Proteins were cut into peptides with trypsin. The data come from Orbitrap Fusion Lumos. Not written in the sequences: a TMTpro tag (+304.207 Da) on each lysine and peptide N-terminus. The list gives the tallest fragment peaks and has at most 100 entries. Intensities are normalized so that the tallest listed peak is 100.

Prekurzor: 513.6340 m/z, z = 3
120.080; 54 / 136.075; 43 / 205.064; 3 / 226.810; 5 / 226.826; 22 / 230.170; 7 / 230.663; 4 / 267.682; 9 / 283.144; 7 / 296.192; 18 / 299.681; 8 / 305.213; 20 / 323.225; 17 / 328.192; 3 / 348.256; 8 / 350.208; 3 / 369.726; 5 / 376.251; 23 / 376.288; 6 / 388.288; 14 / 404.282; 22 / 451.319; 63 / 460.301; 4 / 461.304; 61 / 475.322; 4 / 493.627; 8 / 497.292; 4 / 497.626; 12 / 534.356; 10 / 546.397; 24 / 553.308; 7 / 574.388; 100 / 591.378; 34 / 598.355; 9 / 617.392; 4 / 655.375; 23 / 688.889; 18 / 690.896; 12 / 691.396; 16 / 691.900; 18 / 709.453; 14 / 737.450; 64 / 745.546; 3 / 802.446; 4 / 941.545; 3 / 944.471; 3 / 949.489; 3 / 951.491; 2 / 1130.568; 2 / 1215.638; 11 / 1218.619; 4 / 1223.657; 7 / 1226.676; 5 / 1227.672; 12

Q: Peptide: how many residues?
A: 8 amino acid residues.

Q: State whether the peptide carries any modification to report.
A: Yes, the peptide has oxidation on M7.

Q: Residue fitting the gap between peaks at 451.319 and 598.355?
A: The peaks are 147.036 apart, matching methionine (M) with oxidation with residue mass 147.035.

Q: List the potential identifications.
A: VGIYFGM(+15.99)K
Match probability: 99%
Competing matches: none

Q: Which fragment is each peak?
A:
- 574.388: b3
- 737.450: b4
- 451.319: y1
- 461.304: b2
- 120.080: imm(F)
- 136.075: imm(Y)
- 591.378: y3-CH4SO
- 546.397: a3
- 655.375: y3
- 404.282: b1
- 305.213: cleaved tag
- 296.192: y3-CH4SO^2+
- 709.453: a4
- 534.356: y2-CH4SO
- 598.355: y2
- 267.682: y2-CH4SO^2+
- 299.681: y2^2+
- 376.288: a1
- 802.446: y4
- 941.545: b6
- 205.064: GM(+15.99) internal
- 328.192: y3^2+

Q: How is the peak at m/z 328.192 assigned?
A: You are looking at y3^2+ at m/z 328.192, which corresponds to the last 3 residues (GMK), charge 2+.

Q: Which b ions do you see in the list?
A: b1, b2, b3, b4 and b6.

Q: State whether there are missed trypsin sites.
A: None were missed.

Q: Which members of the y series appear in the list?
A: y1, y2, y3 and y4.